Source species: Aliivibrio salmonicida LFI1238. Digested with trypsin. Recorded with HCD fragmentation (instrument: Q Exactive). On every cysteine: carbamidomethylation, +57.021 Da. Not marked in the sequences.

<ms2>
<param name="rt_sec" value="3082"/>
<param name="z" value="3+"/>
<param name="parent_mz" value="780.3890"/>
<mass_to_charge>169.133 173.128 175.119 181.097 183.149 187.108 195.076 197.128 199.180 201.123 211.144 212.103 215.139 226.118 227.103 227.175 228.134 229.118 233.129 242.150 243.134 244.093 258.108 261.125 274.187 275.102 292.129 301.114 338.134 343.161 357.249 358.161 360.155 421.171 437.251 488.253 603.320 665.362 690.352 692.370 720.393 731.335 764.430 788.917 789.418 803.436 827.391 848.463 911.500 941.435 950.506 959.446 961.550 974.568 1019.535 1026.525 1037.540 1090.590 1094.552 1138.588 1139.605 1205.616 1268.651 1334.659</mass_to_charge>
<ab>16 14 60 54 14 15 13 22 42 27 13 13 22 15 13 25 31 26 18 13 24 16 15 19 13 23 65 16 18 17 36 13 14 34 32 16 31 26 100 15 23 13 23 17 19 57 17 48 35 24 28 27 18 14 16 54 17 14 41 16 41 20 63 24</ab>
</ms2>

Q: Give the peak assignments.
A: 175.119 y1 | 274.187 y2 | 603.320 y5 | 690.352 y6 | 803.436 y7 | 950.506 y8 | 1037.540 y9 | 1138.588 y10 | 226.118 b2 | 731.335 b6 | 959.446 b8 | 1019.535 y9-H2O | 338.134 b3-NH3 | 827.391 b7-NH3 | 941.435 b8-H2O | 358.161 int(DIE)

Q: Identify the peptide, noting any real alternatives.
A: QPEFTQIDIETSFLSSNQVR, 99%